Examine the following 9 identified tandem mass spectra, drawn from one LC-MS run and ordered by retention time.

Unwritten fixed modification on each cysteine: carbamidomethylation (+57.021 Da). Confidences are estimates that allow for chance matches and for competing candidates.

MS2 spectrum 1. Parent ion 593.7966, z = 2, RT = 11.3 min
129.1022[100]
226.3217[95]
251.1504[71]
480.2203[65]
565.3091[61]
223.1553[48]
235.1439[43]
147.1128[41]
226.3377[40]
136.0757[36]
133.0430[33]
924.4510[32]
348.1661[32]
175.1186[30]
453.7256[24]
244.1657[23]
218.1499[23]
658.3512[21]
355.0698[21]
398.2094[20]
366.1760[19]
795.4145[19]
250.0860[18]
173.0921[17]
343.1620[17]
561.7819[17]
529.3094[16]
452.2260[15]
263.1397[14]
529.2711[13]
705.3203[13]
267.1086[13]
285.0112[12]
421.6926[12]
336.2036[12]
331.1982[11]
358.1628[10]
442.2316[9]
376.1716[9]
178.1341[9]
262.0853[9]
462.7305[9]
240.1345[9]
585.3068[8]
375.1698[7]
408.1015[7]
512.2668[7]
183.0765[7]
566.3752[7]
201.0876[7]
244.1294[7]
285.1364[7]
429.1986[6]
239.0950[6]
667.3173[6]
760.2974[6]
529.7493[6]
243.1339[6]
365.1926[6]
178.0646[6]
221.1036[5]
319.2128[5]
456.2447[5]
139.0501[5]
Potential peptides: {"YVEHEERPK": "99%"}
Share of listed intensity explained: 35%
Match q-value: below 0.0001
Protein's organism: Rattus norvegicus
Assigned peaks: 129.1022 y1-H2O+; 235.1439 a2+; 147.1128 y1+; 136.0757 Imm-Y; 924.4510 y7+; 348.1661 int VEH-H2O; 453.7256 y7-H2O++; 244.1657 y2+; 658.3512 y5+; 398.2094 y6++; 366.1760 int VEH; 795.4145 y6+; 529.3094 y4+; 263.1397 b2+; 462.7305 y7++; 512.2668 y8++

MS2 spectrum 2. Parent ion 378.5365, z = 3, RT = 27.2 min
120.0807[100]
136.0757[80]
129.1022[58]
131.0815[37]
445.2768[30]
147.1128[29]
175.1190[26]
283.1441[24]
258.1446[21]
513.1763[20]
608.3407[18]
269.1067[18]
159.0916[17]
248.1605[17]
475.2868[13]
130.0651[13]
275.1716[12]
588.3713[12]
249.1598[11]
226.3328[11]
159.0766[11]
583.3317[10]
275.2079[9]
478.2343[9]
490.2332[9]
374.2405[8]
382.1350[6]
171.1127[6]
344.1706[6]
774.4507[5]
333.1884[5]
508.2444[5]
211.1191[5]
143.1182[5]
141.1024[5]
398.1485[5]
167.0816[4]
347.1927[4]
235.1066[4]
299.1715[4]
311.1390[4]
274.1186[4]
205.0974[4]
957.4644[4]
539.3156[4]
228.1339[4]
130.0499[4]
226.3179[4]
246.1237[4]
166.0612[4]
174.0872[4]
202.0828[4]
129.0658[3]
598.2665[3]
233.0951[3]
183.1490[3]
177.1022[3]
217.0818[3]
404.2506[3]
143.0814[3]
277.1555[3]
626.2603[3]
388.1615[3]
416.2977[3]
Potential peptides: {"SANSWLAEKK": "99%"}
Share of listed intensity explained: 25%
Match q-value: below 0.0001
Protein's organism: Rattus norvegicus
Assigned peaks: 129.1022 y1-H2O+; 131.0815 a2+; 147.1128 y1+; 159.0916 Imm-W; 475.2868 y4+; 588.3713 y5+; 159.0766 b2+; 275.2079 y2+; 774.4507 y6+; 404.2506 y3+
Likely interfering peptide: MHEDIEMTK [z=3] - 248.1605 y2+; 269.1067 b2+; 398.1485 b3+; 508.2444 y4+; 513.1763 b4+; 626.2603 b5+

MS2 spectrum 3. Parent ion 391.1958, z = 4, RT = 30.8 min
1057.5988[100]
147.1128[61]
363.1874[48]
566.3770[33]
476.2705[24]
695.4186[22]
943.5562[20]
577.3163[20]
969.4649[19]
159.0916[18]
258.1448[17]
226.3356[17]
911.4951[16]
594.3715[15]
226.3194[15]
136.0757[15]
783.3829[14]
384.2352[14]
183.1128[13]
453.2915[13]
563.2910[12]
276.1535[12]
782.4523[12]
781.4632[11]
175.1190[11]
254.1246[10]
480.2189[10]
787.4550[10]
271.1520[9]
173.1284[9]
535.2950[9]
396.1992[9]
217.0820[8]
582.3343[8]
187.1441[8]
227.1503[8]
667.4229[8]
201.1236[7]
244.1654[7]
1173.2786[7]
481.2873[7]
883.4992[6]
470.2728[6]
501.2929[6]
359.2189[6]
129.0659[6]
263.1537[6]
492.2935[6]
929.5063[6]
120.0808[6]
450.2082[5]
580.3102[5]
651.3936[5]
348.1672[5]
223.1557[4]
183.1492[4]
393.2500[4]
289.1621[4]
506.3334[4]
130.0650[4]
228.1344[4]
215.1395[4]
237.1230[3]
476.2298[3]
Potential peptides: {"HLDNLWEEHRGR": "90%"}
Share of listed intensity explained: 11%
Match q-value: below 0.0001
Assigned peaks: 969.4649 y7+; 159.0916 Imm-W; 783.3829 y6+; 175.1190 y1+; 480.2189 b4+; 263.1537 y4++; 348.1672 b3-H2O+; 223.1557 a2+; 476.2298 y7-H2O++
Likely interfering peptide: LNRPLTLSEK [z=3] - 147.1128 y1+; 228.1344 b2+; 276.1535 y2+; 363.1874 y3+; 384.2352 b3+; 476.2705 y4+; 481.2873 b4+; 577.3163 y5+; 594.3715 b5+; 695.4186 b6+; 787.4550 y7+; 943.5562 y8+; 1057.5988 y9+

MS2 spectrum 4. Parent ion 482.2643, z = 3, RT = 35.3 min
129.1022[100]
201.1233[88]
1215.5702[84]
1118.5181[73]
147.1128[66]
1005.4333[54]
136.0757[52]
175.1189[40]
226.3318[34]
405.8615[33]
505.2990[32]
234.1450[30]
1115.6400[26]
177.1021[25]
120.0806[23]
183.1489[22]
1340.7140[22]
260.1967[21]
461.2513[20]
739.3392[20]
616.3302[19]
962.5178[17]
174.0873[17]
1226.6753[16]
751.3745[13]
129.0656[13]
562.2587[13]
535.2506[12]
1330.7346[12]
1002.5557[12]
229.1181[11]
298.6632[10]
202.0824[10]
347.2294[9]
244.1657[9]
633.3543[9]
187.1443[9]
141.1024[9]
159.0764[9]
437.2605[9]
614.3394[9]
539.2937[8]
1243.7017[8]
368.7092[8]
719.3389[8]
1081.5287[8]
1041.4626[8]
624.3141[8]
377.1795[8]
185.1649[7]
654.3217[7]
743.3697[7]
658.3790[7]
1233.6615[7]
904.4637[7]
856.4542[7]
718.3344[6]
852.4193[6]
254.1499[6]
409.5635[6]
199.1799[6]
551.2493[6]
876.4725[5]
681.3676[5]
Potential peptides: {"NSQLERENTLLK": "99%"}
Share of listed intensity explained: 24%
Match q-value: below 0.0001
Protein's organism: Rattus norvegicus
Assigned peaks: 129.1022 y1-H2O+; 147.1128 y1+; 1115.6400 y9+; 260.1967 y2+; 174.0873 a2+; 1226.6753 y10-NH3+; 1330.7346 y11+; 1002.5557 y8+; 202.0824 b2+; 187.1443 y3++; 437.2605 y7++; 1243.7017 y10+
Likely interfering peptide: GFKGAYDAQGTLSK [z=3] - 234.1450 y2+; 347.2294 y3+; 461.2513 b5+; 505.2990 y5+; 624.3141 b6+; 633.3543 y6+; 739.3392 b7+

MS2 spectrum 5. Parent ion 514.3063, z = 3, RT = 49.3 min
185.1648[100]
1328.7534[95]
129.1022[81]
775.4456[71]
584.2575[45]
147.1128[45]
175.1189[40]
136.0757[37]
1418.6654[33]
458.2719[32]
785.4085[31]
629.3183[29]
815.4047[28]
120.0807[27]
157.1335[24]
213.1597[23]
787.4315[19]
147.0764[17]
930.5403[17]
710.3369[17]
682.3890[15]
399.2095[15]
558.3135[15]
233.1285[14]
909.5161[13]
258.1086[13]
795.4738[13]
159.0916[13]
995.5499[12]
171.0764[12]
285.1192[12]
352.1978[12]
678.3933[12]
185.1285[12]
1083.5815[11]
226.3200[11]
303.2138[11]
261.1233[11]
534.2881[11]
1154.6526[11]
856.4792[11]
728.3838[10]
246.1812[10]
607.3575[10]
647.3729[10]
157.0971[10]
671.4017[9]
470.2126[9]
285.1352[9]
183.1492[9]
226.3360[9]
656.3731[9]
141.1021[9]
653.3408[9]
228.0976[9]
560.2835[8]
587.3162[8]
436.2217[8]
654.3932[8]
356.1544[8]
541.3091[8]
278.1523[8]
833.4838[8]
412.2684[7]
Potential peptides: {"VIPLRESVLNSSVK": "99%"}
Share of listed intensity explained: 32%
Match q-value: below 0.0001
Protein's organism: Rattus norvegicus
Assigned peaks: 185.1648 a2+; 1328.7534 y12+; 129.1022 y1-H2O+; 147.1128 y1+; 213.1597 b2+; 682.3890 int PLRESV; 795.4738 b7+; 534.2881 y5+; 246.1812 y2+; 647.3729 y6+; 656.3731 y12-NH3++
Likely interfering peptide: HFANNPSPAALTFR [z=3] - 175.1189 y1+; 285.1352 b2+; 470.2126 b4+; 584.2575 b5+; 607.3575 y5+; 678.3933 y6+; 775.4456 y7+

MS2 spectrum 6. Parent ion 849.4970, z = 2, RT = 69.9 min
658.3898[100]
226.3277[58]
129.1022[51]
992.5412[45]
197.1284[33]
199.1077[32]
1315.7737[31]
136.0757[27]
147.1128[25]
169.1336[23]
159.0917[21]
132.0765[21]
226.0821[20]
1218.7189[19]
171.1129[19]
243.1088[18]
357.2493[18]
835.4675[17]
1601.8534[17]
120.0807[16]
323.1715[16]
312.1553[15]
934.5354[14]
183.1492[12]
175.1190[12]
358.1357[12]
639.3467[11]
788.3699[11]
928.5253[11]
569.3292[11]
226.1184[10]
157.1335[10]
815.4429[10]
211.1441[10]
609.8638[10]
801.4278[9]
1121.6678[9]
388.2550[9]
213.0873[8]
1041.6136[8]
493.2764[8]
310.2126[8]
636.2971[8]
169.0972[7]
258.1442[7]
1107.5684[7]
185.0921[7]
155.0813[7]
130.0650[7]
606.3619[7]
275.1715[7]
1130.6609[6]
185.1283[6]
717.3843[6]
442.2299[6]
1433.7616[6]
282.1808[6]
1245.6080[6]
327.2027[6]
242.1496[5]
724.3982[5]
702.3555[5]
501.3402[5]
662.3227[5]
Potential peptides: {"ALPTPPGAPGPQIILQK": "99%"}
Share of listed intensity explained: 34%
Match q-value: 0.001
Protein's organism: Rattus norvegicus
Assigned peaks: 658.3898 y13++; 129.1022 y1-H2O+; 1315.7737 y13+; 147.1128 y1+; 1218.7189 y12+; 323.1715 int PPGA; 226.1184 int PGA; 157.1335 a2+; 609.8638 y12++; 1121.6678 y11+; 388.2550 y3+; 493.2764 int PGPQI; 258.1442 y2-NH3+; 606.3619 int PGPQII; 275.1715 y2+; 185.1283 b2+; 282.1808 b3+; 501.3402 y4+
Likely interfering peptide: NQDPVIPVPLKGQDPVVPAPTKDPGPTAPDPLK [z=4] - 243.1088 b2+; 357.2493 y3+; 358.1357 b3+; 569.3292 y5+; 992.5412 y10+; 1107.5684 y11+; 1433.7616 y14+; 1601.8534 y16+

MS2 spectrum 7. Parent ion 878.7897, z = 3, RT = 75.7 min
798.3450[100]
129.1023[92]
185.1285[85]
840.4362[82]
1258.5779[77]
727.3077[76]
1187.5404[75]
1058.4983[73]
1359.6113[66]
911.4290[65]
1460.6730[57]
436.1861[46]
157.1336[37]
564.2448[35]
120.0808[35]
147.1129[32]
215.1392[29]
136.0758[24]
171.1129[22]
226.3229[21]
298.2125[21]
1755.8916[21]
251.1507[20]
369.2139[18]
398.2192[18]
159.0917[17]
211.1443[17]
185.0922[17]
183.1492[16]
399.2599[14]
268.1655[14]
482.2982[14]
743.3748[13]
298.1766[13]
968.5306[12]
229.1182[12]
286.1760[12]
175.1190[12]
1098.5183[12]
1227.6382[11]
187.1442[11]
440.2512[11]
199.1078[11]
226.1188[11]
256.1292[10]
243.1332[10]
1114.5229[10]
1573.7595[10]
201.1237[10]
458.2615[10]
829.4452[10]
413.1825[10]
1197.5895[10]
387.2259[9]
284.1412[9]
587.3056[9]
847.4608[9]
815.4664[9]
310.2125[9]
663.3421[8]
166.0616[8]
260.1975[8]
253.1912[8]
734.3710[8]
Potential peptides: {"KMLQWKPWEPLVEEPPANQWK": "90%"}
Share of listed intensity explained: 18%
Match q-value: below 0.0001
Protein's organism: Rattus norvegicus
Assigned peaks: 129.1023 y1-H2O+; 840.4362 y7+; 147.1129 y1+; 251.1507 b4++; 159.0917 Imm-W; 743.3748 y6+; 1098.5183 y9+; 1227.6382 b9+; 1197.5895 y10+; 815.4664 b6+
Likely interfering peptide: LALTTAEFLAYQCEK [z=2] - 185.1285 b2+; 298.2125 b3+; 399.2599 b4+; 436.1861 y3+; 564.2448 y4+; 727.3077 y5+; 798.3450 y6+; 847.4608 b8+; 911.4290 y7+; 1058.4983 y8+; 1187.5404 y9+; 1258.5779 y10+; 1460.6730 y12+; 1573.7595 y13+

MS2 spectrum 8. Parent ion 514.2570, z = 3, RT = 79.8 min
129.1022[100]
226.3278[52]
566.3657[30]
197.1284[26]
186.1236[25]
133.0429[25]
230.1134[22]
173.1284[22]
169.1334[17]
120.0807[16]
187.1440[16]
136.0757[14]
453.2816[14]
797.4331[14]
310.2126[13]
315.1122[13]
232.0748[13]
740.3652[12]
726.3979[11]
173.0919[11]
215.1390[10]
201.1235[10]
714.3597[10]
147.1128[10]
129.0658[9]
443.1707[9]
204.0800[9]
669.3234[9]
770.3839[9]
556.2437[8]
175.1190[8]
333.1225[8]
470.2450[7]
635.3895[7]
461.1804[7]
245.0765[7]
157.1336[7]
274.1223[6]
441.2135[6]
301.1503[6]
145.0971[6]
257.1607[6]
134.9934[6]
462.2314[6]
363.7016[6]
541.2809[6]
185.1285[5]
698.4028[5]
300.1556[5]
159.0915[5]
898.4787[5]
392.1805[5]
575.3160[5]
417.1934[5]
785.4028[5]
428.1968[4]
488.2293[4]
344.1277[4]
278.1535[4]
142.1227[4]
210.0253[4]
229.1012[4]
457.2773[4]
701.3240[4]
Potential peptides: {"TVDEAATLALDYMK": "90%"}
Share of listed intensity explained: 26%
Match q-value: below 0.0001
Protein's organism: Rattus norvegicus
Assigned peaks: 129.1022 y1-H2O+; 173.1284 a2+; 136.0757 Imm-Y; 740.3652 y6+; 201.1235 b2+; 147.1128 y1+; 669.3234 y5+; 556.2437 y4+; 441.2135 y3+; 278.1535 y2+

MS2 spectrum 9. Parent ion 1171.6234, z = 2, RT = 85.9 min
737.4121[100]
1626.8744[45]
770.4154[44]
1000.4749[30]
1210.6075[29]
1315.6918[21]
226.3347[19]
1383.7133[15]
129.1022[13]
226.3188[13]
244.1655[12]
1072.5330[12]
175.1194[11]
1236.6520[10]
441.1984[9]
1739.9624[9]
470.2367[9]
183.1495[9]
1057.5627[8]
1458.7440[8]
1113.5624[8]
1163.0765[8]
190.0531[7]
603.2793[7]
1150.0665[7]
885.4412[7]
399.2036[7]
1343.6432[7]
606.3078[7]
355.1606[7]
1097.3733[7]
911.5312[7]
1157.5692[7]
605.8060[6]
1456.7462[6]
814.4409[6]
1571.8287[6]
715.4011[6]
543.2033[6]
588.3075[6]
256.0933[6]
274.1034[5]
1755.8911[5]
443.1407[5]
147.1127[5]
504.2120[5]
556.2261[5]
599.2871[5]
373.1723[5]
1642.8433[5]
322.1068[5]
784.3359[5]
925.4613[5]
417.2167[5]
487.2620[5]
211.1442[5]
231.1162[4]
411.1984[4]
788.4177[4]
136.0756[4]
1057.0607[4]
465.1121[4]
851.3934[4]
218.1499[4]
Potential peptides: {"GESVMVLPTLPEEEAKQLFPK": "90%"}
Share of listed intensity explained: 21%
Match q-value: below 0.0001
Protein's organism: Rattus norvegicus
Assigned peaks: 1626.8744 y14+; 1315.6918 y11+; 129.1022 y1-H2O+; 244.1655 y2+; 1739.9624 y15+; 603.2793 b6+; 355.1606 b4-H2O+; 256.0933 b3-H2O+; 274.1034 b3+; 147.1127 y1+; 504.2120 b5+; 373.1723 b4+

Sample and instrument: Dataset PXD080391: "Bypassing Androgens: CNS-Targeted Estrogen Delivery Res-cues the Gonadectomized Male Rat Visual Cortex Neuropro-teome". The sample material stems from Rattus norvegicus. Visual cortex homogenized in 8 M urea, reduced, alkylated, trypsin digested, C18 cleanup; nanoLC on PepMap Neo C18 with Orbitrap Exploris 480, positive mode, DDA (90 min gradient) and DIA (60 min, variable 8 m/z windows). The digesting enzyme was trypsin. The mass spectrometer was Orbitrap Exploris 480.